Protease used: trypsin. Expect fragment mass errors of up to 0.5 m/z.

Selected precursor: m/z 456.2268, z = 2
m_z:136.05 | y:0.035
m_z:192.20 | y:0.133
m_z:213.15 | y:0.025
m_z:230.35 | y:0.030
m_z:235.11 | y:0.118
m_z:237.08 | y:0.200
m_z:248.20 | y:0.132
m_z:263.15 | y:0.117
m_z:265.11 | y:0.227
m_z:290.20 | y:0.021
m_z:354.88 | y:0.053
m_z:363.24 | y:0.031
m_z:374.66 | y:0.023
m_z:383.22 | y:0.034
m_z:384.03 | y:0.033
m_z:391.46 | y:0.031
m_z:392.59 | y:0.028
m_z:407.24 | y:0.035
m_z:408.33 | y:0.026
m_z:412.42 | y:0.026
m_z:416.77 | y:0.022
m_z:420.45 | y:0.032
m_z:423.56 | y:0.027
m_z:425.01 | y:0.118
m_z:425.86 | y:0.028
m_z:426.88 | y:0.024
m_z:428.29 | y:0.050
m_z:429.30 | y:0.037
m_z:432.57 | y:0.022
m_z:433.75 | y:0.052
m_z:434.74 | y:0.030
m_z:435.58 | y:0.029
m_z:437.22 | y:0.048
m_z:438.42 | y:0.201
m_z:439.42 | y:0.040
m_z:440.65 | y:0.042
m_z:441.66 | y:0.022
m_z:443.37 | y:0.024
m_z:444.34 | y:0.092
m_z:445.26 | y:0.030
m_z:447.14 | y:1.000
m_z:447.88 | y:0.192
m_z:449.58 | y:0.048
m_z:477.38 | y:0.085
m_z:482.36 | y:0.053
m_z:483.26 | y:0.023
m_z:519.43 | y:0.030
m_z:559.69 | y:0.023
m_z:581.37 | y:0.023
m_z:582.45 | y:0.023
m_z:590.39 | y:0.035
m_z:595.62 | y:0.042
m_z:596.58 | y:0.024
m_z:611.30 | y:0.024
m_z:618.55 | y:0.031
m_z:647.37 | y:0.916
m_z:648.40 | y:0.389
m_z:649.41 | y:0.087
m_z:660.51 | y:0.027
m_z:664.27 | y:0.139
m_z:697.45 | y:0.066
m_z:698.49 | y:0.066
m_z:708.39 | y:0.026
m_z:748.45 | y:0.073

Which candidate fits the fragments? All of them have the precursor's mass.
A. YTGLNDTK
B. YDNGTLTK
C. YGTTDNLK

A fits best.

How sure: firm, 99%
Annotated peaks: 237.08 a2, 248.20 y2, 265.11 b2, 363.24 y3, 447.14 precursor-H2O++, 477.38 y4, 590.39 y5, 647.37 y6, 648.40 y6 isotope, 664.27 b6, 748.45 y7